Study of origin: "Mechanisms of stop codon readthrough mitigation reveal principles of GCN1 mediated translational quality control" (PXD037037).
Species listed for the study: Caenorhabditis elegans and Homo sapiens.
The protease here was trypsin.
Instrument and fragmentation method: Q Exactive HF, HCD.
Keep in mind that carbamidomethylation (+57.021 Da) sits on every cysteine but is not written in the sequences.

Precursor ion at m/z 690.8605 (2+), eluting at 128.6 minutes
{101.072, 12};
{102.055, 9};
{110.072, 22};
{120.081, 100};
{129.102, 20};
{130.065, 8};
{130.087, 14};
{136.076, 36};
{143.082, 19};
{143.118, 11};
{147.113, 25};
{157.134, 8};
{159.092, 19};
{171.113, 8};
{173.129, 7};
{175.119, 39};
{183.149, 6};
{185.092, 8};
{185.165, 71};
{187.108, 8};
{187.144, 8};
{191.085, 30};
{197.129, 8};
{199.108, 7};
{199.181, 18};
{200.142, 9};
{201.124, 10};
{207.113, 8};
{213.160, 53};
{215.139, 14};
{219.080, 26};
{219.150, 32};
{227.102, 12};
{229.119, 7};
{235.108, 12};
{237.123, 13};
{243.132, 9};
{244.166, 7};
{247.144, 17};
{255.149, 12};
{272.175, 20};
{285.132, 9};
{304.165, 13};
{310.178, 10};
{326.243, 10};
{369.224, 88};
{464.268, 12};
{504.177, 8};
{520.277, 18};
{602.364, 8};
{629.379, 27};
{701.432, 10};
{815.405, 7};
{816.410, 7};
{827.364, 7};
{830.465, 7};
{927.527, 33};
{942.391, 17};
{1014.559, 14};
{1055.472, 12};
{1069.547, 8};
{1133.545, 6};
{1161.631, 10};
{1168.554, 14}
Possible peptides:
1. IVLLDCN(+0.98)LEYK | 95%
PTMs: deamidation on N7
Formula: C62H101N13O20S
Error: +4.2 ppm
Intensity explained: 27%
Backbone bonds with an ion: 6 of 10
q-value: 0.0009
Organism: Caenorhabditis elegans
Neutral mass: 1379.706 Da
Identified fragments:
  185.165 a2
  213.160 b2
  136.076 imm(Y)
  147.113 y1
  129.102 y1-H2O
  942.391 y7
  130.087 y1-NH3
  1168.554 y9
  1055.472 y8
  326.243 b3
  310.178 y2
  102.055 imm(E)
  504.177 int(LDCN(+0.98))
  827.364 y6